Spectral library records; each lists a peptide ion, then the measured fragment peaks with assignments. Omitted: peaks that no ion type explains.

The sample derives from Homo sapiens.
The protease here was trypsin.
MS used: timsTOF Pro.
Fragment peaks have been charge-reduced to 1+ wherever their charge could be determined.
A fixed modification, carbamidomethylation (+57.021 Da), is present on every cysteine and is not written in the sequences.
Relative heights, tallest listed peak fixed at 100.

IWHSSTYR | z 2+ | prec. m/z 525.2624
312.13	3	internal HSS
437.23	7	b3
439.23	2	y3
468.72	11	y7^2+
516.26	3	parent-H2O^2+
595.29	5	y5-H2O
613.29	89	y5
712.35	4	b6
732.34	8	y6-H2O
733.33	7	y6-NH3
750.35	100	y6
918.41	13	y7-H2O
936.42	7	y7
Assignment confidence: very strong

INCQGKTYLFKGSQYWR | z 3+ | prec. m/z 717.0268
524.26	4	y3
536.28	6	y8^2+
711.35	7	parent-NH3^3+
724.86	4	y11^2+
739.35	7	y5
796.38	64	y6
802.39	9	b7
872.95	6	y14-NH3^2+
924.46	8	y7
947.44	6	b8-H2O
1071.54	10	y8
1633.85	11	y13
2035.99	54	y16
2149.08	100	parent
Assignment confidence: very strong